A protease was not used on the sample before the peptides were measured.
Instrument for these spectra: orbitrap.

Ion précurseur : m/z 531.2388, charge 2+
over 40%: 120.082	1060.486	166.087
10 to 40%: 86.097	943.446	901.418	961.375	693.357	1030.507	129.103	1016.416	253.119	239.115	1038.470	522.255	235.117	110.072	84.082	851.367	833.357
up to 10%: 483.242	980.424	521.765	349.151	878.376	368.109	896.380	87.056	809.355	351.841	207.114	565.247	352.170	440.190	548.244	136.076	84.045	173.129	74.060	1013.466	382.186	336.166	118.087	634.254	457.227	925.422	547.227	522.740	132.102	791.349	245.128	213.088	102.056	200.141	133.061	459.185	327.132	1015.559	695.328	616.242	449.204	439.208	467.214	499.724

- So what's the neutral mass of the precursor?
  A neutral mass of 1060.463 Da follows from (m/z − 1.00728) × 2.

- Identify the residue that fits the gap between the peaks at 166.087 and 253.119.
  Observed 87.032, residue mass 87.032, matched to serine (S).

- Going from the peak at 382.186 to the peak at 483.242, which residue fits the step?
  The spacing of 101.056 matches threonine (T), whose residue mass is 101.048.

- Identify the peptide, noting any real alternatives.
  FPHTPDNSF 0.99

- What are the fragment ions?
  [(166.09, "y1 +F"), (253.12, "y2 +S"), (245.13, "b2 +FP"), (382.19, "b3 +H"), (483.24, "b4 +T"), (695.33, "b6 +PD"), (809.36, "b7 +N"), (896.38, "b8 +S"), (349.15, "y3-H2O"), (791.35, "b7-H2O"), (878.38, "b8-H2O"), (440.19, "b8-NH3 2+"), (327.13, "int(PDN)"), (336.17, "int(PHT)"), (548.24, "int(PHTPD)"), (74.06, "T immonium"), (87.06, "N immonium"), (110.07, "H immonium"), (120.08, "F immonium")]

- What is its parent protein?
  Alpha-1,6-mannosylglycoprotein 6-beta-N-acetylglucosaminyltransferase A (MGAT5, Q09328), residues 415 to 423; number of other genes with the same peptide: 1.

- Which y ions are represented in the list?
  y1 and y2.

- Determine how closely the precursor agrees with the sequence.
  The theoretical value, m/z 531.2380, yields a relative error of +1.5 ppm.

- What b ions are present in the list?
  b2, b3, b4, b6, b7 and b8.